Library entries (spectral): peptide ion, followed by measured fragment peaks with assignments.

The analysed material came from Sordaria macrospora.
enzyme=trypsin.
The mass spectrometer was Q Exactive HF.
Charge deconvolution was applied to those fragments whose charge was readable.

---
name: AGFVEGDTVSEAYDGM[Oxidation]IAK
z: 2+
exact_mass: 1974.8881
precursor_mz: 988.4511
data:
  - {productMz: 147.113, height: 10, ann: "y1"}
  - {productMz: 177.103, height: 3, ann: "GF-CO internal"}
  - {productMz: 183.112, height: 5}
  - {productMz: 200.140, height: 2, ann: "y2-H2O"}
  - {productMz: 201.124, height: 9, ann: "y2-NH3"}
  - {productMz: 205.098, height: 4, ann: "GF internal"}
  - {productMz: 213.088, height: 3}
  - {productMz: 218.150, height: 11, ann: "y2"}
  - {productMz: 219.150, height: 25, ann: "FV-CO internal"}
  - {productMz: 224.419, height: 3}
  - {productMz: 229.119, height: 15, ann: "VE internal"}
  - {productMz: 231.113, height: 23}
  - {productMz: 247.145, height: 7, ann: "FV internal"}
  - {productMz: 256.095, height: 3}
  - {productMz: 276.135, height: 100, ann: "b3"}
  - {productMz: 286.141, height: 3, ann: "VEG internal"}
  - {productMz: 300.154, height: 3}
  - {productMz: 302.099, height: 3, ann: "EGD internal"}
  - {productMz: 304.166, height: 4, ann: "GFV internal"}
  - {productMz: 330.181, height: 3}
  - {productMz: 331.234, height: 8, ann: "y3"}
  - {productMz: 332.159, height: 3}
  - {productMz: 347.208, height: 33, ann: "a4"}
  - {productMz: 359.172, height: 7}
  - {productMz: 360.158, height: 4}
  - {productMz: 375.202, height: 16, ann: "b4"}
  - {productMz: 377.182, height: 6}
  - {productMz: 385.135, height: 4}
  - {productMz: 387.164, height: 3}
  - {productMz: 401.167, height: 4, ann: "VEGD internal"}
  - {productMz: 403.151, height: 3}
  - {productMz: 405.175, height: 7}
  - {productMz: 458.241, height: 3}
  - {productMz: 459.223, height: 8}
  - {productMz: 471.295, height: 14, ann: "y5-CH4SO"}
  - {productMz: 476.250, height: 9, ann: "a5"}
  - {productMz: 484.207, height: 7}
  - {productMz: 486.230, height: 3, ann: "b5-H2O"}
  - {productMz: 504.245, height: 7, ann: "b5"}
  - {productMz: 535.291, height: 30, ann: "y5"}
  - {productMz: 586.317, height: 8, ann: "y6-CH4SO"}
  - {productMz: 650.316, height: 15, ann: "y6"}
  - {productMz: 749.380, height: 4, ann: "y7-CH4SO"}
  - {productMz: 759.327, height: 4, ann: "b8-H2O"}
  - {productMz: 777.341, height: 4, ann: "b8"}
  - {productMz: 813.381, height: 15, ann: "y7"}
  - {productMz: 820.418, height: 10, ann: "y8-CH4SO"}
  - {productMz: 858.398, height: 3, ann: "b9-H2O"}
  - {productMz: 884.421, height: 17, ann: "y8"}
  - {productMz: 1013.457, height: 10, ann: "y9"}
  - {productMz: 1036.504, height: 24}
  - {productMz: 1037.495, height: 8}
  - {productMz: 1100.493, height: 44, ann: "y10"}
  - {productMz: 1135.582, height: 2}
  - {productMz: 1199.561, height: 8, ann: "y11"}
  - {productMz: 1236.596, height: 3}
  - {productMz: 1300.596, height: 7, ann: "y12"}
  - {productMz: 1351.645, height: 2, ann: "y13-CH4SO"}
  - {productMz: 1408.673, height: 6}
  - {productMz: 1409.641, height: 3}
  - {productMz: 1472.632, height: 7}
  - {productMz: 1474.653, height: 3}
  - {productMz: 1537.681, height: 3}
  - {productMz: 1601.694, height: 6, ann: "y15"}
Confidence: 99%

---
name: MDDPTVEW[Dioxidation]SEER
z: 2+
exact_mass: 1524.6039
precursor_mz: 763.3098
data:
  - {productMz: 116.072, height: 13}
  - {productMz: 126.055, height: 11}
  - {productMz: 129.103, height: 45}
  - {productMz: 136.076, height: 22}
  - {productMz: 171.113, height: 48, ann: "PT-CO internal"}
  - {productMz: 174.059, height: 14}
  - {productMz: 175.119, height: 87, ann: "y1"}
  - {productMz: 181.098, height: 38, ann: "PT-H2O internal"}
  - {productMz: 183.114, height: 11}
  - {productMz: 185.095, height: 12}
  - {productMz: 199.108, height: 62, ann: "PT internal"}
  - {productMz: 219.080, height: 24, ann: "a2"}
  - {productMz: 221.128, height: 11}
  - {productMz: 222.143, height: 45}
  - {productMz: 247.074, height: 21, ann: "b2"}
  - {productMz: 280.166, height: 16}
  - {productMz: 296.125, height: 38}
  - {productMz: 304.161, height: 52, ann: "y2"}
  - {productMz: 305.081, height: 18}
  - {productMz: 362.103, height: 49, ann: "b3"}
  - {productMz: 520.236, height: 14, ann: "y4"}
  - {productMz: 526.233, height: 9}
  - {productMz: 721.270, height: 19}
  - {productMz: 738.304, height: 14, ann: "y5"}
  - {productMz: 867.349, height: 100, ann: "y6"}
  - {productMz: 966.418, height: 55, ann: "y7"}
  - {productMz: 1067.463, height: 55, ann: "y8"}
  - {productMz: 1164.518, height: 43, ann: "y9"}
Confidence: 90%

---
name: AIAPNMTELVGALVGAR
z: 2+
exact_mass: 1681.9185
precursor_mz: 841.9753
data:
  - {productMz: 120.081, height: 7}
  - {productMz: 136.075, height: 4}
  - {productMz: 141.103, height: 5}
  - {productMz: 157.134, height: 27, ann: "a2"}
  - {productMz: 167.081, height: 6}
  - {productMz: 169.134, height: 100}
  - {productMz: 175.108, height: 20}
  - {productMz: 175.122, height: 6, ann: "y1"}
  - {productMz: 185.129, height: 31, ann: "b2"}
  - {productMz: 186.088, height: 5}
  - {productMz: 186.473, height: 4}
  - {productMz: 197.129, height: 29}
  - {productMz: 203.773, height: 4}
  - {productMz: 212.103, height: 40}
  - {productMz: 222.243, height: 18}
  - {productMz: 244.094, height: 7}
  - {productMz: 256.167, height: 4, ann: "b3"}
  - {productMz: 272.136, height: 4}
  - {productMz: 285.158, height: 5}
  - {productMz: 286.139, height: 5}
  - {productMz: 289.161, height: 5}
  - {productMz: 297.088, height: 4}
  - {productMz: 299.173, height: 8}
  - {productMz: 301.111, height: 5}
  - {productMz: 303.175, height: 19, ann: "y3"}
  - {productMz: 310.214, height: 9}
  - {productMz: 339.166, height: 7}
  - {productMz: 343.147, height: 16}
  - {productMz: 402.246, height: 7, ann: "y4"}
  - {productMz: 425.243, height: 5}
  - {productMz: 426.178, height: 4}
  - {productMz: 436.219, height: 5}
  - {productMz: 444.190, height: 4, ann: "PNMT internal"}
  - {productMz: 459.249, height: 4}
  - {productMz: 507.290, height: 4}
  - {productMz: 515.333, height: 4, ann: "y5"}
  - {productMz: 535.291, height: 4}
  - {productMz: 573.238, height: 5, ann: "PNMTE internal"}
  - {productMz: 643.391, height: 37, ann: "y7"}
  - {productMz: 695.065, height: 3}
  - {productMz: 742.457, height: 9, ann: "y8"}
  - {productMz: 855.538, height: 5, ann: "y9"}
  - {productMz: 919.436, height: 6}
  - {productMz: 984.584, height: 9, ann: "y10"}
  - {productMz: 1034.477, height: 8}
  - {productMz: 1085.628, height: 14, ann: "y11"}
  - {productMz: 1147.558, height: 12}
  - {productMz: 1216.647, height: 5}
  - {productMz: 1330.723, height: 5, ann: "y13"}
  - {productMz: 1427.768, height: 5, ann: "y14"}
  - {productMz: 1536.047, height: 5}
Confidence: 90%

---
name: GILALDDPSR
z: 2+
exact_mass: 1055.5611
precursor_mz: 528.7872
data:
  - {productMz: 86.097, height: 100, ann: "imm(L/I)"}
  - {productMz: 104.054, height: 4}
  - {productMz: 106.176, height: 4}
  - {productMz: 110.072, height: 4}
  - {productMz: 123.999, height: 4}
  - {productMz: 143.118, height: 26, ann: "a2"}
  - {productMz: 145.748, height: 4}
  - {productMz: 157.134, height: 6, ann: "LA-CO internal"}
  - {productMz: 162.065, height: 4}
  - {productMz: 171.114, height: 21, ann: "b2"}
  - {productMz: 175.120, height: 16, ann: "y1"}
  - {productMz: 185.129, height: 5, ann: "LA internal"}
  - {productMz: 191.986, height: 4}
  - {productMz: 215.094, height: 4}
  - {productMz: 284.198, height: 15, ann: "b3"}
  - {productMz: 359.205, height: 35, ann: "y3"}
  - {productMz: 379.564, height: 4}
  - {productMz: 474.229, height: 5, ann: "y4"}
  - {productMz: 702.337, height: 7, ann: "y6"}
  - {productMz: 773.378, height: 6, ann: "y7"}
Confidence: 99%

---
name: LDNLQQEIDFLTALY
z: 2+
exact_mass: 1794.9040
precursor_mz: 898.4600
data:
  - {productMz: 136.076, height: 87, ann: "imm(Y)"}
  - {productMz: 138.440, height: 17}
  - {productMz: 145.097, height: 21, ann: "TA-CO internal"}
  - {productMz: 157.134, height: 71, ann: "AL-CO internal"}
  - {productMz: 169.098, height: 21}
  - {productMz: 173.094, height: 29, ann: "TA internal"}
  - {productMz: 182.081, height: 78, ann: "y1"}
  - {productMz: 185.129, height: 27, ann: "AL internal"}
  - {productMz: 197.128, height: 92}
  - {productMz: 229.118, height: 37, ann: "b2"}
  - {productMz: 235.108, height: 29, ann: "DF-CO internal"}
  - {productMz: 253.230, height: 19}
  - {productMz: 263.103, height: 38, ann: "DF internal"}
  - {productMz: 295.166, height: 100, ann: "y2"}
  - {productMz: 305.077, height: 44}
  - {productMz: 322.712, height: 17}
  - {productMz: 343.163, height: 86, ann: "b3"}
  - {productMz: 344.197, height: 78}
  - {productMz: 428.247, height: 25, ann: "a4"}
  - {productMz: 434.639, height: 18}
  - {productMz: 456.248, height: 21, ann: "b4"}
  - {productMz: 459.220, height: 31}
  - {productMz: 567.273, height: 21, ann: "b5-NH3"}
  - {productMz: 584.298, height: 26, ann: "b5"}
  - {productMz: 841.399, height: 40, ann: "b7"}
  - {productMz: 1039.778, height: 18}
  - {productMz: 1069.507, height: 44, ann: "b9"}
  - {productMz: 1216.591, height: 21, ann: "b10"}
  - {productMz: 1540.766, height: 37}
Confidence: 99%